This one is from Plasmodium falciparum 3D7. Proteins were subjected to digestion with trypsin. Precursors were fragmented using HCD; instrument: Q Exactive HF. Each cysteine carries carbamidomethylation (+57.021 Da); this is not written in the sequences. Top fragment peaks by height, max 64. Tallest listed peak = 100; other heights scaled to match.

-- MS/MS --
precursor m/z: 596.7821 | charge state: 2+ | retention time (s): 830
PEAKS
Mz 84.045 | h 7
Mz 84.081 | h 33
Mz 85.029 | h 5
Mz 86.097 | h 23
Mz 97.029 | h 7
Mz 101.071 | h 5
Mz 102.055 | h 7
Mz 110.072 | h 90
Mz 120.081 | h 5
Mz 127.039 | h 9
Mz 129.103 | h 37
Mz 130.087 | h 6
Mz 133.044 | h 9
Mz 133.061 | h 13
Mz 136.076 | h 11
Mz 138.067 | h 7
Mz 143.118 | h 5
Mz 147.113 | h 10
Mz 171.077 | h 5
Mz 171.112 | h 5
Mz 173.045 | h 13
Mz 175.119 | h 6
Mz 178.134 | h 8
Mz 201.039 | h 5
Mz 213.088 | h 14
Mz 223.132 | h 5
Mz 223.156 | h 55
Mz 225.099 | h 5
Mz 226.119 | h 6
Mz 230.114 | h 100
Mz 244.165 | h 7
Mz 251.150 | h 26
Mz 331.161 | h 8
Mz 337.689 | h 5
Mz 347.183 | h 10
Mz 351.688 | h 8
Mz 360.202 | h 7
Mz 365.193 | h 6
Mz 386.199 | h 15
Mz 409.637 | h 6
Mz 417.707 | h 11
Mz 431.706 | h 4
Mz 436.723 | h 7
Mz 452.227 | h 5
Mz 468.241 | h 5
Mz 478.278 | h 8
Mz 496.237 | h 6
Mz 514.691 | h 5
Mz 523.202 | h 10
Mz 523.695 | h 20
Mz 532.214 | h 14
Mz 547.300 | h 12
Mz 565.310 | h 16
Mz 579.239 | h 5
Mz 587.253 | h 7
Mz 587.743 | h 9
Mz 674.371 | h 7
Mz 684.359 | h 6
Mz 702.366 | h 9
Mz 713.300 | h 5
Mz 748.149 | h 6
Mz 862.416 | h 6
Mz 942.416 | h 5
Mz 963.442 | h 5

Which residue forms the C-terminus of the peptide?
Asparagine, symbol N.

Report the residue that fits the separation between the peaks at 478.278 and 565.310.
The interval measures 87.032 and matches serine (S), residue mass 87.032.

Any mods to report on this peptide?
No, none to report.

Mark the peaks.
y1 +N = 133.06, y2 +P = 230.11, y3 +T = 331.16, y8 = 942.42, b2 +HI = 251.15, b3 +N = 365.19, b4 +I = 478.28, b5 +S = 565.31, b6 +H = 702.37, b6²⁺ = 351.69, b7²⁺ +C = 431.71, b8 +T = 963.44, y2-NH3 = 213.09, b3-H2O = 347.18, b5-H2O = 547.30, b6-H2O = 684.36, a2 = 223.16, a6 = 674.37, internal SH = 225.10, internal NISH = 452.23, Imm-L/I = 86.10, Imm-H = 110.07, Imm-C(cam) = 133.04

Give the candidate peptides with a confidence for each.
HINISHCTPN
How sure: 0.99

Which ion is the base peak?
The signal at m/z 230.114 corresponds to y2, namely the last 2 residues (PN), charge 1+.